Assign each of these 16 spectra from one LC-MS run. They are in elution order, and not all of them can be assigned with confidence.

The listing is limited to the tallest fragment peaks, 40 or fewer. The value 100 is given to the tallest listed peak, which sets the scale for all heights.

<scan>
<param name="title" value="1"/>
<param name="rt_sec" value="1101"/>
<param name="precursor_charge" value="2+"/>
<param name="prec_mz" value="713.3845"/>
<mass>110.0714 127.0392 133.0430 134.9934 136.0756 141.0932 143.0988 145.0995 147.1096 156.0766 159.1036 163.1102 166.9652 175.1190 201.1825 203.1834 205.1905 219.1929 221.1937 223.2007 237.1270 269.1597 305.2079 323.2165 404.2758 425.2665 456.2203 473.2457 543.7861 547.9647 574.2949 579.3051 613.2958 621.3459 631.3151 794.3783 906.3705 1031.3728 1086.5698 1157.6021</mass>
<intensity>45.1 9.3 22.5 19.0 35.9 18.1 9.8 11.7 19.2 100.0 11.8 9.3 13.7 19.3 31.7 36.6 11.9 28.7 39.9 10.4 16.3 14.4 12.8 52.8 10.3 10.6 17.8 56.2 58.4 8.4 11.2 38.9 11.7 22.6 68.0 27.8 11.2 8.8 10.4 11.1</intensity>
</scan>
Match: (+304.21)-ISEVTHDAIH, probability 0.30
Peak annotations: y1 = 156.0766; b7++ = 543.7861; immonium H = 110.0714; b8++ = 579.3051; y2 = 269.1597; b8 = 1157.6021; b7 = 1086.5698

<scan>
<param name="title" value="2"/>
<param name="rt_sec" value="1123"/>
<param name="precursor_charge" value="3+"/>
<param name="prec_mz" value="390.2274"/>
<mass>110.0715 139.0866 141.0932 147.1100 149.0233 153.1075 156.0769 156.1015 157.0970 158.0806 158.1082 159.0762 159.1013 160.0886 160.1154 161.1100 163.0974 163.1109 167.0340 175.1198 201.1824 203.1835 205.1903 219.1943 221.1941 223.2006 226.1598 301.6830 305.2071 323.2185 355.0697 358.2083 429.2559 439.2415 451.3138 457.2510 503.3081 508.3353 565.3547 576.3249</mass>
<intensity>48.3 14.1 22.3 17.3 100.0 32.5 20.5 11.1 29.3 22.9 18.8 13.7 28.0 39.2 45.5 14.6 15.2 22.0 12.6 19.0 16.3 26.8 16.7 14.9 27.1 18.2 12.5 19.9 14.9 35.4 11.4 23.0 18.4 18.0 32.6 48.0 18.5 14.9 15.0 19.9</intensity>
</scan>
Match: RVGGSFGGK(+304.21), probability 0.60
Peak annotations: b5 = 457.2510; y1 = 451.3138; a5 = 429.2559; b5-H2O = 439.2415; y3 = 565.3547; y2 = 508.3353; intact tag = 305.2071; y1++ = 226.1598

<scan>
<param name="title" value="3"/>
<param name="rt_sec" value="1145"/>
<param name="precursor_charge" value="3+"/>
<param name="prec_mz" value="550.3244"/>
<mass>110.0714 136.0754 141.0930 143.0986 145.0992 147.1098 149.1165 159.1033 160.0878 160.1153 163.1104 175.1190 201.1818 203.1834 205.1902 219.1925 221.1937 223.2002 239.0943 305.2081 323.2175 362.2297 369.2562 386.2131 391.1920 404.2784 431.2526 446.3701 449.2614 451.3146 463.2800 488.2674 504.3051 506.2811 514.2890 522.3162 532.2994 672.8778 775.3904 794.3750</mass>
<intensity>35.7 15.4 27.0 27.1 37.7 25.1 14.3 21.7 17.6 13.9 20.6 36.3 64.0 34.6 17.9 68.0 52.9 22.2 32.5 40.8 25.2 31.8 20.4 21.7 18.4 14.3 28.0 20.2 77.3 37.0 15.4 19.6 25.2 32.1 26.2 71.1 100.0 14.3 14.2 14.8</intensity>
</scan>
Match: (+304.21)-K(+304.21)HGVLDSER, probability 0.55
Peak annotations: y1 = 175.1190; immonium H = 110.0714; b1++ = 369.2562; y3 = 391.1920; y7 = 775.3904

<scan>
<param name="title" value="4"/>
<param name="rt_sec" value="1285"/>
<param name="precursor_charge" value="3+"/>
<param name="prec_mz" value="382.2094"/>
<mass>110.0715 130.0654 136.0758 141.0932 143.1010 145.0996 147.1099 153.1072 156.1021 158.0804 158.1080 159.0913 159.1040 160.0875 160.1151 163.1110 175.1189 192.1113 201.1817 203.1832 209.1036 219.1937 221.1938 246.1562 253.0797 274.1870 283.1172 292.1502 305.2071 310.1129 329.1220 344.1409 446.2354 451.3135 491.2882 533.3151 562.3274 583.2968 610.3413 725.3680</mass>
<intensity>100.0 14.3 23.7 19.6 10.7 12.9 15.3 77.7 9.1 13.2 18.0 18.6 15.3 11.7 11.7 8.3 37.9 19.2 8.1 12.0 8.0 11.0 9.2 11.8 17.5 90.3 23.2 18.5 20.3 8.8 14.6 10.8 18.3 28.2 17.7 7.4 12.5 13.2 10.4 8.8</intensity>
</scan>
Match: (+304.21)-WAHGDVR, probability 0.98
Monoisotopic mass: 1143.6092 Da
Error: -2.5 ppm
Backbone bonds with an ion: 5 of 6
Specificity: one end was not made by the enzyme
Order taken from the database: G4-D5
Peak annotations: immonium H = 110.0715; y2 = 274.1870; y1 = 175.1189; immonium W = 159.0913; y5++ = 292.1502; y4 = 446.2354; b1 = 491.2882; y5 = 583.2968; b2 = 562.3274; HGD internal = 310.1129

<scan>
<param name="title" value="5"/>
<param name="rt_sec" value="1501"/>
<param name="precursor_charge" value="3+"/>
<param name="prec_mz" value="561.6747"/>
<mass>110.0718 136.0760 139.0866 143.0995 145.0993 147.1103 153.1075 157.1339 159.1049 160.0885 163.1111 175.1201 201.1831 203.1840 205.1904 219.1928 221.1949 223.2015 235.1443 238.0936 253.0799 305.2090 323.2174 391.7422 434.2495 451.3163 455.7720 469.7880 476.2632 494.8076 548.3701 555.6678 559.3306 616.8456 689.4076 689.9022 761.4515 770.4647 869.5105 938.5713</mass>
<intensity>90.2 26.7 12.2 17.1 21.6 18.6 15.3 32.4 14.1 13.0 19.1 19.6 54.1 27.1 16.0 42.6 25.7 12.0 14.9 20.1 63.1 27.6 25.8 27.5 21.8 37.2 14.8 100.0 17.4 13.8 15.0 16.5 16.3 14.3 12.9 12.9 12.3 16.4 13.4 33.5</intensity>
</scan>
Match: (+304.21)-RLVVSEENK(+304.21) via the M+1 peak, probability 0.40 or (+304.21)-EIRREFPK(+304.21), probability 0.10
More than one peptide fits the precursor and some of the fragments.
Peak annotations for the first candidate: y1 = 451.3163; prec-NH3+++ = 555.6678; b7++ = 559.3306; b6++ = 494.8076

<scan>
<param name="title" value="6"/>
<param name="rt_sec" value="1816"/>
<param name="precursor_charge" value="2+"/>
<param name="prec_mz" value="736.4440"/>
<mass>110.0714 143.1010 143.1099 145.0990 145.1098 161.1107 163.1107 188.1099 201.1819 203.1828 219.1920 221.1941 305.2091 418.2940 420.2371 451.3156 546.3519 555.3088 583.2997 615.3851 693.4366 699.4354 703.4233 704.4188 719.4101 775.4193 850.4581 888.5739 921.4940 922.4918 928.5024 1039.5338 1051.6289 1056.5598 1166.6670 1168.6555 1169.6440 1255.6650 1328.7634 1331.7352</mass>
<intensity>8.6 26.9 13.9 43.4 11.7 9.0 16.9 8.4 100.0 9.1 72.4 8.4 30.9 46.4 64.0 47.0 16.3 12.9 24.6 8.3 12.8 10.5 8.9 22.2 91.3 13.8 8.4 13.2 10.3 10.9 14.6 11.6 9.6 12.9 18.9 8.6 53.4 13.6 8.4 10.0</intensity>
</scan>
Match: (+304.21)-DYPVAAVK(+304.21) via the M+1 peak, probability 0.98
Monoisotopic mass: 1469.8703 Da
Backbone bonds with an ion: 5 of 7
Order taken from the database: P3-A5
Peak annotations: b1 = 420.2371; y1 = 451.3156; intact tag = 305.2091; b2 = 583.2997; y6 = 888.5739; a2 = 555.3088; b6 M+1 = 922.4918; b6 = 921.4940; b5 = 850.4581

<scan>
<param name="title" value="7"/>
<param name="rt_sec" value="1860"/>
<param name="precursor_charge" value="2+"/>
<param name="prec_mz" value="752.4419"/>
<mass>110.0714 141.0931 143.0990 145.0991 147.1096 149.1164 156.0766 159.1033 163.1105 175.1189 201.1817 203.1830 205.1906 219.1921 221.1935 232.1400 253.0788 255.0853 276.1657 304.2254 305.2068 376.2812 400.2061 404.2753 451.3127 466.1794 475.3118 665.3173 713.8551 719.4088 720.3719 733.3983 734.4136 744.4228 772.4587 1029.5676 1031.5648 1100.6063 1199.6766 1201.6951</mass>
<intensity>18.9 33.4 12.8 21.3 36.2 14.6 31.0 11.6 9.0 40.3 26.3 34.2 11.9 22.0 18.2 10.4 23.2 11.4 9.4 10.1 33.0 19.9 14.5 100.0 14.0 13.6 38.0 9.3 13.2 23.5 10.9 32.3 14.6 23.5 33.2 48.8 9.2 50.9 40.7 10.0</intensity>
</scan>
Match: (+304.21)-VAPVITQGATSR, probability 0.65
Peak annotations: b1 = 404.2753; y11 = 1100.6063; y10 = 1029.5676; y1 = 175.1189; b2 = 475.3118; a1 = 376.2812; y7 = 720.3719

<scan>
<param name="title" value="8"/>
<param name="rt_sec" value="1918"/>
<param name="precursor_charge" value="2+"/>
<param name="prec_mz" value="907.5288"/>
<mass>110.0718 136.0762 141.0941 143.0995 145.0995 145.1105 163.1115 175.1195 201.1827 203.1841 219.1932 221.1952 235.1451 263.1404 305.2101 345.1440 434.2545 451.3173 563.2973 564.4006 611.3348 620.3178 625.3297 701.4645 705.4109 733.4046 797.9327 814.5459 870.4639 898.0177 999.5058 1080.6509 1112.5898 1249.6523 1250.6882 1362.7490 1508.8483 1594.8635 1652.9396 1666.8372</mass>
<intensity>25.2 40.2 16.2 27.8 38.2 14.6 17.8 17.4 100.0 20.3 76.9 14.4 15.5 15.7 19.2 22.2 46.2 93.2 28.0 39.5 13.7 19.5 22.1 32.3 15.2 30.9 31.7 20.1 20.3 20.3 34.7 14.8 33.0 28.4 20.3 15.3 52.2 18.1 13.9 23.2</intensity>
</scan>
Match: (+304.21)-EEGLHELHIK(+304.21) via the M+1 peak, probability 0.99
Monoisotopic mass: 1812.0355 Da
Backbone bonds with an ion: 9 of 9
Order taken from the database: none
Peak annotations: y1 = 451.3173; b1 = 434.2545; y2 = 564.4006; b6 = 999.5058; b7 = 1112.5898; y3 = 701.4645; b4 = 733.4046; b8 = 1249.6523; b2 = 563.2973; immonium H = 110.0718; b8++ = 625.3297; b5 = 870.4639; prec-H2O++ = 898.0177; y4 = 814.5459; b3 = 620.3178; b9 = 1362.7490; a4 = 705.4109; y6 = 1080.6509

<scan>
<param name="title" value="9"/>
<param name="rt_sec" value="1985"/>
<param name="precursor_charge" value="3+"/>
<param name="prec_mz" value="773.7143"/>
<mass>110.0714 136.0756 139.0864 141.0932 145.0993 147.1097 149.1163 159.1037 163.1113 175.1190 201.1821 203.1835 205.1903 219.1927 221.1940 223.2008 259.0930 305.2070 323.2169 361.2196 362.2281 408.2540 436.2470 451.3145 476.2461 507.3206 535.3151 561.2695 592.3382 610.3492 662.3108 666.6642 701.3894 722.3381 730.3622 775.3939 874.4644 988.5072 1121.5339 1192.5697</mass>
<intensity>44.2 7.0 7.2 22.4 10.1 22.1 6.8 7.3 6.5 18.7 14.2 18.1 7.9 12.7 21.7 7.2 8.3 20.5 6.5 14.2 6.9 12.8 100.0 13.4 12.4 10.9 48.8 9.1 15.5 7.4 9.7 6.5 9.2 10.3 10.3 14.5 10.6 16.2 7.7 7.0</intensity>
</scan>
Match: (+304.21)-MHGVNYDAHNVLADDSVR via the M+2 peak, probability 0.99
Monoisotopic mass: 2316.1224 Da
Backbone bonds with an ion: 9 of 17
Order taken from the database: M1-D7, A13-D14, S16-V17
Peak annotations: immonium H = 110.0714; y1 = 175.1190; y9 = 988.5072; y7 = 775.3939; y3 = 361.2196; a1 = 408.2540; y4 = 476.2461; y8 = 874.4644; b10++ = 722.3381; y6 = 662.3108; b7++ = 561.2695; b7 = 1121.5339; immonium Y = 136.0756; b8 = 1192.5697

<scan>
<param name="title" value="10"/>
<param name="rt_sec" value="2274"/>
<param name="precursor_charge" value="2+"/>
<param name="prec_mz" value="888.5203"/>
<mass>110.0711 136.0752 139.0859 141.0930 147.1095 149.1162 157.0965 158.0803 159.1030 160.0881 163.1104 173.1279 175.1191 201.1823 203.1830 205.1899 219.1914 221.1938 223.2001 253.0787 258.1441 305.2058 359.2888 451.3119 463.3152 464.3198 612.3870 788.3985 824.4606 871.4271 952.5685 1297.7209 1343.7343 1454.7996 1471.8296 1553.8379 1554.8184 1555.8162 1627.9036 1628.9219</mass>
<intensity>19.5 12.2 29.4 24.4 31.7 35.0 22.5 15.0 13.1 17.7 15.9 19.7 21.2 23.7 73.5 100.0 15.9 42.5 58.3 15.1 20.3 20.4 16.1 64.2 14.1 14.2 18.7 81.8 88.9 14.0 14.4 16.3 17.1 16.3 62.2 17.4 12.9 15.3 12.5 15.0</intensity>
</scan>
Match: SIGVVRPDGITMVK(+304.21), probability 0.70
Peak annotations: b8 = 824.4606; y1 = 451.3119; b3 = 258.1441; a2 = 173.1279; b6 = 612.3870; y6 = 952.5685

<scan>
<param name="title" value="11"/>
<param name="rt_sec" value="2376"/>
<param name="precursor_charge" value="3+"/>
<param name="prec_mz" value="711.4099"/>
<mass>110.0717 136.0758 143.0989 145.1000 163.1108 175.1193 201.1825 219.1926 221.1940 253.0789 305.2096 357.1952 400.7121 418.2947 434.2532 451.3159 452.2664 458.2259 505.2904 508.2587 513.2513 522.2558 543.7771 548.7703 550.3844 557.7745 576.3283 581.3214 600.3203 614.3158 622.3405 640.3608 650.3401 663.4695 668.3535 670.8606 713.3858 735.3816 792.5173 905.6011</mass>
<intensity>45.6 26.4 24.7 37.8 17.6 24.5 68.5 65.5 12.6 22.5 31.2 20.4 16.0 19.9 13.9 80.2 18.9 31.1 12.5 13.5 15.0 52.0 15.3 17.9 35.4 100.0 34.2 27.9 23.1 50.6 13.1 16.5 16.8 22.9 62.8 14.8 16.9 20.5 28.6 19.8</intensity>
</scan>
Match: (+304.21)-EAAHSN(+0.98)QALIELVK(+304.21), probability 0.95
Monoisotopic mass: 2131.2098 Da
Error: -0.9 ppm
Backbone bonds with an ion: 13 of 13
Order taken from the database: none
Peak annotations: b8++ = 557.7745; y1 = 451.3159; b7++ = 522.2558; b9++ = 614.3158; immonium H = 110.0717; y2 = 550.3844; b3 = 576.3283; intact tag = 305.2096; b6++ = 458.2259; y4 = 792.5173; y3 = 663.4695; b11++ = 735.3816; b4++ = 357.1952; y5 = 905.6011; b8-H2O++ = 548.7703; b4 = 713.3858; b5++ = 400.7121; b7-H2O++ = 513.2513; b10++ = 670.8606; b1 = 434.2532; b2 = 505.2904

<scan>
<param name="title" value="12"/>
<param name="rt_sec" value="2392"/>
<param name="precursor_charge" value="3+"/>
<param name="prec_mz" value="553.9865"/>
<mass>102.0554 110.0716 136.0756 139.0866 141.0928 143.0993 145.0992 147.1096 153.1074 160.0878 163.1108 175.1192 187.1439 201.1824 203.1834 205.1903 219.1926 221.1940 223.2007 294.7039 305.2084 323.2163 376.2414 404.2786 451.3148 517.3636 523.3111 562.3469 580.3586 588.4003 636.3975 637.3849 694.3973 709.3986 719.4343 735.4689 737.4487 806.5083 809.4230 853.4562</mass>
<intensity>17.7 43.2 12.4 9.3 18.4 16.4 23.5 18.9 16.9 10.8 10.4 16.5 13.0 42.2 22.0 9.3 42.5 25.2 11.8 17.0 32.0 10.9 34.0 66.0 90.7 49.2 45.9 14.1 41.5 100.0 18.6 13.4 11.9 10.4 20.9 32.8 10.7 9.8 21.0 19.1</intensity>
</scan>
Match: (+304.21)-VIAFAGSEEK(+304.21) via the M+1 peak, probability 0.99
Monoisotopic mass: 1657.9500 Da
Backbone bonds with an ion: 8 of 9
Order taken from the database: G6-S7
Peak annotations: b3 = 588.4003; y1 = 451.3148; b1 = 404.2786; b2 = 517.3636; y2 = 580.3586; b4 = 735.4689; y5 = 853.4562; immonium E = 102.0554; y2-H2O = 562.3469; y3 = 709.3986; b5 = 806.5083

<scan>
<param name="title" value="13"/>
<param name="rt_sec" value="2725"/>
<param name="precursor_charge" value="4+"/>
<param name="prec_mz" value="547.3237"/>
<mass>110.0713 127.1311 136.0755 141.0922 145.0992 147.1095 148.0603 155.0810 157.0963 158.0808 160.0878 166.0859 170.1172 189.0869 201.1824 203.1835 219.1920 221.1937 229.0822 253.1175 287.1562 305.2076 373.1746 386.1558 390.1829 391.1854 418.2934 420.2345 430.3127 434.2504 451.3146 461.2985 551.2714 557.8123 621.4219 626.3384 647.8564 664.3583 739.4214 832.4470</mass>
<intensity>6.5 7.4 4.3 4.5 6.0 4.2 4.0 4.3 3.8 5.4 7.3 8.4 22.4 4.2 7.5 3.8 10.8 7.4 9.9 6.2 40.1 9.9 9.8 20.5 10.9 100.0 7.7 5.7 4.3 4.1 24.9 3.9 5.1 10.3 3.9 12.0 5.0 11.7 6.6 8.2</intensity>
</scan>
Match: (+304.21)-ILSPFHDPTVGPGLK(+304.21), probability 0.35
Peak annotations: y1 = 451.3146; b7++ = 557.8123; b1 = 418.2934; immonium H = 110.0713; b9-H2O++ = 647.8564; y3 = 621.4219

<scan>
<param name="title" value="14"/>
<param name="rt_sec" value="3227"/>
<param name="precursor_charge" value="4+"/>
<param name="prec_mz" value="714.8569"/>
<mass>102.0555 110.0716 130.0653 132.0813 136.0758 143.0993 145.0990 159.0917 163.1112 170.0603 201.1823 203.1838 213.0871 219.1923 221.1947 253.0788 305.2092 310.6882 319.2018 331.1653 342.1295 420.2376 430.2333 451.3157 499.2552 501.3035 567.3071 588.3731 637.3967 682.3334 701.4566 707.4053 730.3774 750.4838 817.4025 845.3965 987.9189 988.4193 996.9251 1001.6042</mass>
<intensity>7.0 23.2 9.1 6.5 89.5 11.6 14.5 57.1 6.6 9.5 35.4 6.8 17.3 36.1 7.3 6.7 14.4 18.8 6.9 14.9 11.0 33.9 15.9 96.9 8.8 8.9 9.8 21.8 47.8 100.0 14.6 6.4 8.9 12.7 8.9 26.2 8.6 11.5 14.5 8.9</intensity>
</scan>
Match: (+304.21)-DFDYPDEFYEHTEILWK(+304.21) via the M+1 peak, probability 0.99
Monoisotopic mass: 2854.3951 Da
Backbone bonds with an ion: 8 of 16
Order taken from the database: P5-E13
Peak annotations: b3 = 682.3334; y1 = 451.3157; immonium Y = 136.0758; immonium W = 159.0917; y2 = 637.3967; b1 = 420.2376; b4 = 845.3965; immonium H = 110.0716; y2-NH3++ = 310.6882; PD internal = 213.0871; b13++ = 996.9251; y3 = 750.4838; b13-H2O++ M+1 = 988.4193; PDE internal = 342.1295; b2 = 567.3071; a4 = 817.4025; b13-H2O++ = 987.9189; immonium E = 102.0555; y2++ = 319.2018

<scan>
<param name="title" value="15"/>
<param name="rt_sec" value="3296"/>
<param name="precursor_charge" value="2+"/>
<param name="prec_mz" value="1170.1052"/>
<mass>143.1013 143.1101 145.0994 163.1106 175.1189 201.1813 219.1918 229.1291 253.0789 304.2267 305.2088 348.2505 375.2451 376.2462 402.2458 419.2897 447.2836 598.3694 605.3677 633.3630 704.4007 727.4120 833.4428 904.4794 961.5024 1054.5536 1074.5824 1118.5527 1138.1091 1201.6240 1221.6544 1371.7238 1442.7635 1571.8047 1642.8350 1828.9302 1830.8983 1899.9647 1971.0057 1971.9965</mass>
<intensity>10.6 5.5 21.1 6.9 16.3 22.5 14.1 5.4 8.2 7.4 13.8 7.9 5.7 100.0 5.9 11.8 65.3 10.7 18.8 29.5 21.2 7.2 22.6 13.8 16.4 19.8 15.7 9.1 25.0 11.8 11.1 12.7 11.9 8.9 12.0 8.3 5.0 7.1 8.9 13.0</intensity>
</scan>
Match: (+304.21)-AAWAEAGLFPTEELM(+15.99)NLR, probability 0.85 or (+304.21)-AAWAEAGLFP(+15.99)TEELMNLR, probability 0.15
Localization is not certain.
Monoisotopic mass: 2338.1934 Da
Error: +1.0 ppm
Backbone bonds with an ion: 11 of 17
Specificity: one end was not made by the enzyme
Order taken from the database: P10-M15, N16-L17
Peak annotations for the first candidate: b1 = 376.2462; b2 = 447.2836; b3 = 633.3630; b5 = 833.4428; b4 = 704.4007; y9-CH4SO = 1054.5536; a3 = 605.3677; b7 = 961.5024; y1 = 175.1189; b8 = 1074.5824; b6 = 904.4794; intact tag = 305.2088; y12-CH4SO = 1371.7238; y15-CH4SO = 1642.8350; y13-CH4SO = 1442.7635; y10-CH4SO = 1201.6240; a2 = 419.2897; b9 = 1221.6544; y5-CH4SO = 598.3694; y9 = 1118.5527; y14-CH4SO = 1571.8047; a1 = 348.2505; y6-CH4SO = 727.4120; y17-CH4SO = 1899.9647; y3 = 402.2458

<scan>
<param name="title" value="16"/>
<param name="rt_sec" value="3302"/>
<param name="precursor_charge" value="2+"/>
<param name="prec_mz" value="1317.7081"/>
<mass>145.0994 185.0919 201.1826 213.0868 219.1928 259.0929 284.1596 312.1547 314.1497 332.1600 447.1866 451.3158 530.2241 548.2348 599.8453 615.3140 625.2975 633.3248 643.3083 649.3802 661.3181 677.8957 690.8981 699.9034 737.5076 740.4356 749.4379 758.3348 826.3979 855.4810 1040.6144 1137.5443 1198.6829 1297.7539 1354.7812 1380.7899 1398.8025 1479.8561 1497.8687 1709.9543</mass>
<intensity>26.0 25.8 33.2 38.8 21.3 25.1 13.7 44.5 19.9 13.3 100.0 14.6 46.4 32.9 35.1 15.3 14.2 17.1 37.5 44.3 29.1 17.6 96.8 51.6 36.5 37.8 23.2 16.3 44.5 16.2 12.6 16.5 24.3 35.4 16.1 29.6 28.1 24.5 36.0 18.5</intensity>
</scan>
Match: (+304.21)-K(+304.21)SSESAVTVPDVPSFDTLF, probability 0.90
Monoisotopic mass: 2633.4050 Da
Error: -1.3 ppm
Backbone bonds with an ion: 8 of 18
Specificity: one end was not made by the enzyme
Order taken from the database: S2-E4, S5-A6, P10-D11, P13-F19
Peak annotations: PSFD internal = 447.1866; VPD internal = 312.1547; y7 = 826.3979; b9-H2O++ = 740.4356; PDVPSF internal = 643.3083; b1 = 737.5076; b9 = 1497.8687; b7 = 1297.7539; PSFDT internal = 548.2348; b8-H2O = 1380.7899; PSFDTL internal = 661.3181; b8 = 1398.8025; b9-H2O = 1479.8561; b6 = 1198.6829; b9++ = 749.4379; PSF-H2O internal = 314.1497; b11 = 1709.9543; y10 = 1137.5443; b11++ = 855.4810; VPS internal = 284.1596; PSF internal = 332.1600; b4 = 1040.6144

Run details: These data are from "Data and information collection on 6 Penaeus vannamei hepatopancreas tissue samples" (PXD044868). The sample was sourced from Penaeus vannamei. Sample conditions: material: hepatopancreas; treatment: white spot syndrome virus infection; time: 12 h post infection. Protease for the digest: trypsin. Acquisition instrument: Q Exactive HF.